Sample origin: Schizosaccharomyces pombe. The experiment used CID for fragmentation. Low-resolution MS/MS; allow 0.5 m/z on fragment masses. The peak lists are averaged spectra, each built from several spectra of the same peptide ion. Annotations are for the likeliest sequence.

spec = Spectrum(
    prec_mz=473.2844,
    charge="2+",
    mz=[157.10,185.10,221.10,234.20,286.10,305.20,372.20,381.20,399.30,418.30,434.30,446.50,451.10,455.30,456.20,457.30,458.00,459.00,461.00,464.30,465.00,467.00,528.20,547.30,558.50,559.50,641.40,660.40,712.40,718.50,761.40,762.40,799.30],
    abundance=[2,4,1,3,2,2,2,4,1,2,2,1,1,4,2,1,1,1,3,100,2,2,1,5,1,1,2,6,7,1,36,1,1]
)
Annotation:
305.20	y(3) +SAK
547.30	y(5) +LE
660.40	y(6) +L
761.40	y(7) +T
185.10	b(2) +LA
399.30	b(4) +TL
641.40	b(6) +LE
372.20	y(7)-H2O^2+
157.10	a(2)
464.30	p-H2O^2+
762.40	y(7) iso1
Candidates, best first: {"LATLLESAK": "98%"}
Modifications: none
Matched intensity: 78%
Bond coverage: 4 of 8
Organism: Schizosaccharomyces pombe